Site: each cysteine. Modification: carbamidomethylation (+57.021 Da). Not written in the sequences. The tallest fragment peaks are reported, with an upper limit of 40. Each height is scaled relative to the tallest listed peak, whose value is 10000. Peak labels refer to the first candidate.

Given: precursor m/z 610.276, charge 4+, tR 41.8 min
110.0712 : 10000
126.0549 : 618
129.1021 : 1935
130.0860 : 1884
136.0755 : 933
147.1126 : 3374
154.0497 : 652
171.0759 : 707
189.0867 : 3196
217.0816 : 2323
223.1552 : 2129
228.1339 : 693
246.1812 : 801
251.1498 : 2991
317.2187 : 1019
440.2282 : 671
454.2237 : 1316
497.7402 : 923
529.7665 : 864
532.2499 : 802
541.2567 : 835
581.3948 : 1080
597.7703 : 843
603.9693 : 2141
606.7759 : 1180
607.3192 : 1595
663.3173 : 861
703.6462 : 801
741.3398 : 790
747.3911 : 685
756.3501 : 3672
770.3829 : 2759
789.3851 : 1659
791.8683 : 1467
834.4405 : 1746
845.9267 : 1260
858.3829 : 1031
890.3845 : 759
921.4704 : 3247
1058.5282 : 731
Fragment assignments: 110.07 imm(H), 129.10 y1-H2O, 130.09 y1-NH3, 147.11 y1, 189.09 a2, 217.08 b2, 703.65 y17^3, 741.34 y18^3, 858.38 y14-CH4SO^2, 890.38 y14^2
Call: SELDTIDSQHRM(+15.99)QEDIEM(+15.99)TK (possible, 60%) or another sequence or form (possible, 40%)
Precursor neutral mass: 2437.075 Da
Further peaks fit a co-eluting peptide: HLNLEYHSSMIADAVK (3+), giving 246.18 y2, 251.15 b2, 317.22 y3, 607.32 b5, 770.38 b6, 834.44 y8, 921.47 y9, 1058.53 y10

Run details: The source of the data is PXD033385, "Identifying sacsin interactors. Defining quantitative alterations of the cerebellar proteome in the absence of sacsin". Organisms in this study: Homo sapiens and Mus musculus. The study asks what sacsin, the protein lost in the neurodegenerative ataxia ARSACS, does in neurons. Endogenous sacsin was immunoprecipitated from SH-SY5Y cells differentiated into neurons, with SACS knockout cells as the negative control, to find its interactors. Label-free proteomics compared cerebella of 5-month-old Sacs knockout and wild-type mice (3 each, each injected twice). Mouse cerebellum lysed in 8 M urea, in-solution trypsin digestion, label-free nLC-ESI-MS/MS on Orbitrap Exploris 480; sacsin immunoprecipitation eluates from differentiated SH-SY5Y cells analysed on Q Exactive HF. Recorded for this sample: strain: C57BL/6; material: cerebellum; genotype: wild type; extract: whole tissue lysate (8 M urea); method: Orbitrap Exploris 480. Peptides were generated by digestion with trypsin. The fragmentation method was HCD.